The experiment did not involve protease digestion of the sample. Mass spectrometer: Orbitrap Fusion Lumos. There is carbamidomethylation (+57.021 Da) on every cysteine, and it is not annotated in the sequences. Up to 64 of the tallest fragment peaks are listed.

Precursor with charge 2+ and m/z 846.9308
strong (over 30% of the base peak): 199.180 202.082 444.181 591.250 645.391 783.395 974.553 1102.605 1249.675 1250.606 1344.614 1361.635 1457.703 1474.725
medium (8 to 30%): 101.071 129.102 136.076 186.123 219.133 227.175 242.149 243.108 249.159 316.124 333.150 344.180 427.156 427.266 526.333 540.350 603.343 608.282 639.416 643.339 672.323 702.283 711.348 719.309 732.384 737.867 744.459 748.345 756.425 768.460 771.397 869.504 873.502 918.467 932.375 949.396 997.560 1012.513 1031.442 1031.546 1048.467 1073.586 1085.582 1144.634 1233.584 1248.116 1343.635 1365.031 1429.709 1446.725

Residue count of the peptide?
A total of 15 residues.

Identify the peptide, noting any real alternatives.
1. NSNQFQTEVGKQLIS (firm, 99%)

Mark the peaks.
y2 +IS (219.133), y6 (645.391), y7 +V (744.459), y8 +E (873.502), y9 +T (974.553), y10 +Q (1102.605), y11 +F (1249.675), b2 +NS (202.082), b3 +N (316.124), b4 +Q (444.181), b5 +F (591.250), b6 +Q (719.309), b8 +TE (949.396), b9 +V (1048.467), b11 +GK (1233.584), b12 +Q (1361.635), b13 +L (1474.725), b13^2 (737.867), y10-17 (1085.582), b4-17 (427.156), b6-17 (702.283), b8-17 (932.375), b9-17 (1031.442), b12-18 (1343.635), b12-17 (1344.614), b12-18^2 (672.323), b13-17 (1457.703), a13 (1446.725), int(GK) (186.123), int(LI-28) (199.180), int(LI) (227.175), int(QL) (242.149), int(NQ) (243.108), int(GKQL) (427.266), imm(Q) (101.071)